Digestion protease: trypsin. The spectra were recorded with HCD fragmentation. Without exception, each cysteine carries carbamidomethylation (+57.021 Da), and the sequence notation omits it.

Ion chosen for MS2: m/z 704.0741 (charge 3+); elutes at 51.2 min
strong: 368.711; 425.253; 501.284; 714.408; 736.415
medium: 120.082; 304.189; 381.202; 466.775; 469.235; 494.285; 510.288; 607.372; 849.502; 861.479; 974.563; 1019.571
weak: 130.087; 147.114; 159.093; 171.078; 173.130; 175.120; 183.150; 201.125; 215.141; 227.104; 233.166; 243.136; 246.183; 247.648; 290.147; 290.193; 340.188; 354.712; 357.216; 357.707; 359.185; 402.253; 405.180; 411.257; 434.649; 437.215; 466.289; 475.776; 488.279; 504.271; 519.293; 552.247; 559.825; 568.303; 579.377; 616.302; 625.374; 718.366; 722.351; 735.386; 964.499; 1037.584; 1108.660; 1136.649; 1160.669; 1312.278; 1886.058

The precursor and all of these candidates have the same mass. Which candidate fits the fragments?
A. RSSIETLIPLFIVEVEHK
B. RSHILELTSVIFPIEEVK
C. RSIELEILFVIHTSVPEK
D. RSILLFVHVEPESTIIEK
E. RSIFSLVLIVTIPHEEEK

RSHILELTSVIFPIEEVK, listed as B. Matched fragment ions of the b and y series: 2 for A, 22 for B, 1 for C, 2 for D and 1 for E.

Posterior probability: 99%
Interpreted peaks: 147.114: y1, 246.183: y2, 504.271: y4, 714.408: y6, 357.707: y6²⁺, 861.479: y7, 974.563: y8, 1160.669: y10, 381.202: b3, 494.285: b4, 247.648: b4²⁺, 607.372: b5, 304.189: b5²⁺, 736.415: b6, 368.711: b6²⁺, 849.502: b7, 425.253: b7²⁺, 475.776: b8²⁺, 1037.584: b9, 519.293: b9²⁺, 1136.649: b10, 625.374: b11²⁺, 130.087: y1-NH3, 357.216: y3-H2O, 466.775: b8-H2O²⁺, 1019.571: b9-H2O, 510.288: b9-H2O²⁺, 559.825: b10-H2O²⁺, 466.289: a4, 579.377: a5, 1108.660: a10, 215.141: int(LT), 243.136: int(LE), 340.188: int(PIE), 469.235: int(PIEE), 568.303: int(PIEEV), 120.082: immonium F